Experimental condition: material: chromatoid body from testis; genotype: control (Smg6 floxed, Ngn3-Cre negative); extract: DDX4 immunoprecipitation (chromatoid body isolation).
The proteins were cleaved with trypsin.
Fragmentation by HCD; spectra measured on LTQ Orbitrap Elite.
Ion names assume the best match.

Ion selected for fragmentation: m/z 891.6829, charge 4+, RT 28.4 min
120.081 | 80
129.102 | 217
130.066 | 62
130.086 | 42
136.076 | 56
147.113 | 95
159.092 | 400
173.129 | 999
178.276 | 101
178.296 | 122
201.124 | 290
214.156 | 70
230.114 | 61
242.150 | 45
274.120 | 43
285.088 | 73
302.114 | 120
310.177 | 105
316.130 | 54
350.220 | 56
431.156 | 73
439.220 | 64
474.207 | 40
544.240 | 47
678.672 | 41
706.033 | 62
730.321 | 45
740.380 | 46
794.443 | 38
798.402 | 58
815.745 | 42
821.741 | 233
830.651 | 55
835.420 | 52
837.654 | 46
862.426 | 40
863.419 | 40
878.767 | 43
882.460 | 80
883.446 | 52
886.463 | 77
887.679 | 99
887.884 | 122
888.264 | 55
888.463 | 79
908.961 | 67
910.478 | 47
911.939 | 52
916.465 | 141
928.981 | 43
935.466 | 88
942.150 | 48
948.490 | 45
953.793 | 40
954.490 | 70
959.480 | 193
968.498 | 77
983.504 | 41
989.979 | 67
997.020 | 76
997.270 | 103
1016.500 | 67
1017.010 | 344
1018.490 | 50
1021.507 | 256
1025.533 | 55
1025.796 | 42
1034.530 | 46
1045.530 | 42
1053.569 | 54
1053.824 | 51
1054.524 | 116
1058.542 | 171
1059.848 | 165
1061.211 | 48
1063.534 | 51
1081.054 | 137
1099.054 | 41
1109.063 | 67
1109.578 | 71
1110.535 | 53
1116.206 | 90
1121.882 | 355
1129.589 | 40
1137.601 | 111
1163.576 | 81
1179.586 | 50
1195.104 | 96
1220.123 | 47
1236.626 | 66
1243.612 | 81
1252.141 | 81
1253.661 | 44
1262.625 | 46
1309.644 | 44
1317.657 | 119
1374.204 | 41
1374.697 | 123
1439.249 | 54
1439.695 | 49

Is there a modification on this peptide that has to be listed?
No, none to report.

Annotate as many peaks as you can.
147.113 = y1 +K; 310.177 = y2 +Y; 439.220 = y3 +E; 911.939 = y14^2; 1017.010 = y16^2 +PI; 1081.054 = y17^2 +K; 1137.601 = y18^2 +I; 1195.104 = y19^2 +D; 1252.141 = y20^2 +N; 1317.657 = y21^2 +M; 878.767 = y21^3; 1374.204 = y22^2 +L; 916.465 = y22^3; 959.480 = y23^3 +E; 1021.507 = y24^3 +W; 1059.848 = y25^3 +D; 1121.882 = y26^3 +W; 201.124 = b2 +TV; 1262.625 = b20^2; 129.102 = y1-H2O; 130.086 = y1-NH3; 1243.612 = y20-NH3^2; 862.426 = b14-H2O^2; 1253.661 = b20-H2O^2; 173.129 = a2; 274.120 = int(WD-CO); 302.114 = int(WD); 316.130 = int(WE); 431.156 = int(DWE); 474.207 = int(LMND); 544.240 = int(DWEL); 136.076 = imm. Y; 159.092 = imm. W; 1374.697 = y22^2 13C

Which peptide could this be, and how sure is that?
  TVWDWELMNDIKPIWQRPSKEVEEDEYK (near certain, 99%)